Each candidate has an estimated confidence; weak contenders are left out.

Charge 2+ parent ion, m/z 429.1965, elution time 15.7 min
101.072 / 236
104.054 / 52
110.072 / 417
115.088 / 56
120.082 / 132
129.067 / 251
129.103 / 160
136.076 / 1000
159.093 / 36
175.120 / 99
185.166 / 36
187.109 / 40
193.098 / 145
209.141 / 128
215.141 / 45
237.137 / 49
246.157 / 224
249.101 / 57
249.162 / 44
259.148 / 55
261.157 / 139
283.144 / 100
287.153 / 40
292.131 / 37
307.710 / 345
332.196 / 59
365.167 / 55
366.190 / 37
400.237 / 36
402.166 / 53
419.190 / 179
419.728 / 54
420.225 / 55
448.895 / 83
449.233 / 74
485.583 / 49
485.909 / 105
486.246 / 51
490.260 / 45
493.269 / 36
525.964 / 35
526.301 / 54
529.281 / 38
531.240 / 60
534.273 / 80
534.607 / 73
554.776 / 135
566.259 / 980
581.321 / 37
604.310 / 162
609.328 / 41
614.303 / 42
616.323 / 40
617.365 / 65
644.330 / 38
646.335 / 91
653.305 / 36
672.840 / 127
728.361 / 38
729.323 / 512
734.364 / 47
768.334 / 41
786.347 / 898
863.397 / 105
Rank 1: AGYFRED 90%
PTMs: none; Precursor error: +8.1 ppm; Intensity explained: 50%; Backbone bonds with an ion: 4 of 6; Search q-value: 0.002; Measured neutral mass: 856.378 Da; Order not fixed by the main ion series: R5-D7
Matched peaks:
101.072 / 236 <a2>
104.054 / 52 <unknown>
110.072 / 417 <unknown>
115.088 / 56 <unknown>
120.082 / 132 <imm F>
129.067 / 251 <b2>
129.103 / 160 <unknown>
136.076 / 1000 <imm Y>
159.093 / 36 <unknown>
175.120 / 99 <unknown>
185.166 / 36 <unknown>
187.109 / 40 <unknown>
193.098 / 145 <unknown>
209.141 / 128 <unknown>
215.141 / 45 <unknown>
237.137 / 49 <unknown>
246.157 / 224 <unknown>
249.101 / 57 <unknown>
249.162 / 44 <unknown>
259.148 / 55 <unknown>
261.157 / 139 <unknown>
283.144 / 100 <unknown>
287.153 / 40 <unknown>
292.131 / 37 <b3>
307.710 / 345 <unknown>
332.196 / 59 <unknown>
365.167 / 55 <y5^2>
366.190 / 37 <unknown>
400.237 / 36 <unknown>
402.166 / 53 <y3-NH3>
419.190 / 179 <y3>
419.728 / 54 <unknown>
420.225 / 55 <unknown>
448.895 / 83 <unknown>
449.233 / 74 <unknown>
485.583 / 49 <unknown>
485.909 / 105 <unknown>
486.246 / 51 <unknown>
490.260 / 45 <unknown>
493.269 / 36 <unknown>
525.964 / 35 <unknown>
526.301 / 54 <unknown>
529.281 / 38 <unknown>
531.240 / 60 <unknown>
534.273 / 80 <unknown>
534.607 / 73 <unknown>
554.776 / 135 <unknown>
566.259 / 980 <y4>
581.321 / 37 <unknown>
604.310 / 162 <unknown>
609.328 / 41 <unknown>
614.303 / 42 <unknown>
616.323 / 40 <unknown>
617.365 / 65 <unknown>
644.330 / 38 <unknown>
646.335 / 91 <unknown>
653.305 / 36 <unknown>
672.840 / 127 <unknown>
728.361 / 38 <unknown>
729.323 / 512 <y5>
734.364 / 47 <unknown>
768.334 / 41 <y6-H2O>
786.347 / 898 <y6>
863.397 / 105 <unknown>

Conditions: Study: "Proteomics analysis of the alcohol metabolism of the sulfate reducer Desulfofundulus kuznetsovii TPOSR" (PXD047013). The sample was sourced from Desulfofundulus sp. TPOSR. Experimental condition: strain: TPOSR (DSM 110707); genome: GCF_011393055.1; material: cells; treatment: methanol (20 mM) as electron donor; time: mid-exponential phase. The digesting enzyme was trypsin. MS2 spectra: HCD, acquired on Orbitrap Exploris 480.